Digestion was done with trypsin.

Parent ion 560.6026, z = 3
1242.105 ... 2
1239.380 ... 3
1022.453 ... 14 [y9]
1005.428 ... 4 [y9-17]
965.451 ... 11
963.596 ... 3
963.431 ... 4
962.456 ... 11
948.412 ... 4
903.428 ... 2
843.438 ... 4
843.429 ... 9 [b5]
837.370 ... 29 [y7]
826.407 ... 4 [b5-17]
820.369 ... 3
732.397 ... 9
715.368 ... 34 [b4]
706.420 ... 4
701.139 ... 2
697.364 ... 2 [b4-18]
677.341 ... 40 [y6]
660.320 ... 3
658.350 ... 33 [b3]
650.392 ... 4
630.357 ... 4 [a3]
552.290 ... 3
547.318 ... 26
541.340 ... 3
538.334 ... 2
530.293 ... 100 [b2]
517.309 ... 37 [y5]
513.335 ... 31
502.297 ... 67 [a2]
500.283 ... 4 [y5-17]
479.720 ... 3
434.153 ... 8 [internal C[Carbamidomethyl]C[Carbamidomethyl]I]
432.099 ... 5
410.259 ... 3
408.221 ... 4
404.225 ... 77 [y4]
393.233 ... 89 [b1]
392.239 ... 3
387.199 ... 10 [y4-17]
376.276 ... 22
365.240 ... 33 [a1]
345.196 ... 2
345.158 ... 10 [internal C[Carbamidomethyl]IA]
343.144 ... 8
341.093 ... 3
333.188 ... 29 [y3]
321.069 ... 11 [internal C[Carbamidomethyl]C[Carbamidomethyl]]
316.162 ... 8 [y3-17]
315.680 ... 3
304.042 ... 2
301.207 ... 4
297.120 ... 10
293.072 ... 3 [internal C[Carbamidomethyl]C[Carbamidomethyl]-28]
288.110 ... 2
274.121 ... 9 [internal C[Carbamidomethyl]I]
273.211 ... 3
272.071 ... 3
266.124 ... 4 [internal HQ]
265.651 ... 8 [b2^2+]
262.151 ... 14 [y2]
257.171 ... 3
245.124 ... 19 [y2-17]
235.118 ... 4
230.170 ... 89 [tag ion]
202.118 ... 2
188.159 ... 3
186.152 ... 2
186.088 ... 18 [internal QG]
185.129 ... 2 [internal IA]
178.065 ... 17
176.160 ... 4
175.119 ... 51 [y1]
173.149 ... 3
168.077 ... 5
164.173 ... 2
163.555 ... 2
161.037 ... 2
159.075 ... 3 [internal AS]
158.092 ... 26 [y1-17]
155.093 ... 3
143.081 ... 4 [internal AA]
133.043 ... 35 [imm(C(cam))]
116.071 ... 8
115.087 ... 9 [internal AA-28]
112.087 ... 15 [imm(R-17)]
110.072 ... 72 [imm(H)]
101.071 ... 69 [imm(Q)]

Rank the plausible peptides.
[TMT6plex]-YHQGQC[Carbamidomethyl]C[Carbamidomethyl]IAASR
Conf.: 99%

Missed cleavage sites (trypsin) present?
Missed cleavages: none.

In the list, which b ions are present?
b1, b2, b3, b4 and b5.

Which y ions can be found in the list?
y1, y2, y3, y4, y5, y6, y7 and y9.